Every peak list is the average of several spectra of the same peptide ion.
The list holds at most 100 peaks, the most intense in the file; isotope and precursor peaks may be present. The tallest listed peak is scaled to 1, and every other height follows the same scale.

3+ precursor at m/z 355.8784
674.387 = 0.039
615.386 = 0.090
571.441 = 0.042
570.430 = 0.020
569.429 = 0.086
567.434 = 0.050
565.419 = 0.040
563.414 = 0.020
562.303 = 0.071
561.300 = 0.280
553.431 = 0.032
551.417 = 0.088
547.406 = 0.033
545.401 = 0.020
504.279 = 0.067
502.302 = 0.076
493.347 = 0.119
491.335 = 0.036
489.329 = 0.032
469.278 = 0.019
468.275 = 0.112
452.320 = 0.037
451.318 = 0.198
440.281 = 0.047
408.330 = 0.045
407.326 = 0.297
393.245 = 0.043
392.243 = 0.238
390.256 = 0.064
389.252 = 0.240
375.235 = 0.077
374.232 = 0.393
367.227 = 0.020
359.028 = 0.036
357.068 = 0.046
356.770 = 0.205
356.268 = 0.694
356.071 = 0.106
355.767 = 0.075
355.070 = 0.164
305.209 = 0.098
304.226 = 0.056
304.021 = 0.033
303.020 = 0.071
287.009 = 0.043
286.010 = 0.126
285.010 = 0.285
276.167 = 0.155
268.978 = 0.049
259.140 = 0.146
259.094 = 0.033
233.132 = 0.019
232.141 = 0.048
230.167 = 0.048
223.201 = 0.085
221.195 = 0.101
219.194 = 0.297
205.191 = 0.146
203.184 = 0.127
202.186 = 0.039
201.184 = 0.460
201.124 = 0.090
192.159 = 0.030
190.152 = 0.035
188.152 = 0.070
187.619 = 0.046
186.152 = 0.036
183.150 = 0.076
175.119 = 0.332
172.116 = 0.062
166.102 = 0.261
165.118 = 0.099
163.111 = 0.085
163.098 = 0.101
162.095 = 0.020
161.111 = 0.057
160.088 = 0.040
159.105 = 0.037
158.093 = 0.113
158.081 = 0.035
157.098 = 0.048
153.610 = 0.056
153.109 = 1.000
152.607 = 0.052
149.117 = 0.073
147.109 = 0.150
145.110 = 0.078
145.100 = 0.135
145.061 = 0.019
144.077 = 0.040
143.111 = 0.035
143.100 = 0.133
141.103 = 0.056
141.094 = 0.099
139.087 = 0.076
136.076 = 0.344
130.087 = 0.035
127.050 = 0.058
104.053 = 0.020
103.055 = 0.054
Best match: [+304.2054]-SLGDITR
Certainty: 99%
Alternatives: none close
Modified residues: an iTRAQ 8-plex tag on the N-terminus
Chemical formula: C38[13C]7H80N13[15N]O15
Intensity explained: 17%
Protein's organism: Escherichia coli
Peak annotations: 175.119 -> y1 | 276.167 -> y2 | 389.252 -> y3 | 504.279 -> y4 | 561.300 -> y5 | 674.387 -> y6 | 392.243 -> b1 | 158.093 -> y1-NH3 | 259.140 -> y2-NH3 | 305.209 -> intact tag | 390.256 -> y3 M+1 | 393.245 -> b1 M+1 | 562.303 -> y5 M+1

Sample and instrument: The sample material stems from Escherichia coli. These are HCD spectra.